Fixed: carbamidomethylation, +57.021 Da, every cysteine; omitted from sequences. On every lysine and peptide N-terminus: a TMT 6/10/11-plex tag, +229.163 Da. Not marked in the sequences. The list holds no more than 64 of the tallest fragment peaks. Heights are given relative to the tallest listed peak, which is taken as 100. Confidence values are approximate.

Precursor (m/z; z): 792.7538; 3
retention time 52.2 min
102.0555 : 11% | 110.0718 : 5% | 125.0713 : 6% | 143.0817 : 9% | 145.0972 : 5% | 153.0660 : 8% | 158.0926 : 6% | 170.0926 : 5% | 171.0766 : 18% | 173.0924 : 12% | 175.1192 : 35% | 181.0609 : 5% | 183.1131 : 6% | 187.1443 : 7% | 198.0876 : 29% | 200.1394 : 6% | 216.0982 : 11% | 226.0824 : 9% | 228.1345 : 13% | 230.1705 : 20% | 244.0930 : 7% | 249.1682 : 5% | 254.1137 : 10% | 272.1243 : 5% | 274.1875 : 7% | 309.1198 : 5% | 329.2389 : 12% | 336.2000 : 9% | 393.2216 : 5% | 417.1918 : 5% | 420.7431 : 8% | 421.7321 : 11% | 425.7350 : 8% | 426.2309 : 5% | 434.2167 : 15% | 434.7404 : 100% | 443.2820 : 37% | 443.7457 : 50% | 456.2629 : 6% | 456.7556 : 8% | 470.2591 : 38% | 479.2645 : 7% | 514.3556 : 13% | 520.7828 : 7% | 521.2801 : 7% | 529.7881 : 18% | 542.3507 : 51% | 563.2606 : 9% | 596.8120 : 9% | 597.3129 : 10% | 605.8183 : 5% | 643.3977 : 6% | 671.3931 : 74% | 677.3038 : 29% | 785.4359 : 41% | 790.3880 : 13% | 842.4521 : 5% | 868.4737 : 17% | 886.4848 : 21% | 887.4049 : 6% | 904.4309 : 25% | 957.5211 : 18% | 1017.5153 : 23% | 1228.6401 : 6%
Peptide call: VNVENTATSTILNINECVR, probability 0.99
Chemical formula: C96[13C]4H171N28[15N]O35S; Matched intensity: 59%; Backbone bonds with an ion: 15 of 18; From protein: Titin (Ttn, A2ASS6); Order not fixed by the main ion series: T8-I11
Explained peaks:
102.0555	imm E
145.0972	int. TA-CO
158.0926	y1-NH3
173.0924	int. TA
175.1192	y1
198.0876	int. NT-H2O
200.1394	int. LN-CO
216.0982	int. NT
226.0824	int. EN-H2O
228.1345	int. LN
230.1705	tag ion
244.0930	int. EN
274.1875	y2
329.2389	b1
417.1918	y3-NH3
434.2167	y3
443.2820	b2
514.3556	a3
542.3507	b3
563.2606	y4
643.3977	a4
671.3931	b4
677.3038	y5
785.4359	b5
790.3880	y6
868.4737	b6-H2O
886.4848	b6
887.4049	y7-NH3
904.4309	y7
957.5211	b7
1017.5153	y8
1228.6401	b10-H2O

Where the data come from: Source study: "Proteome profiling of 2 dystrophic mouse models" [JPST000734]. The sample material stems from Mus musculus. Digestion was done with trypsin. Run on Q Exactive, fragmented with HCD.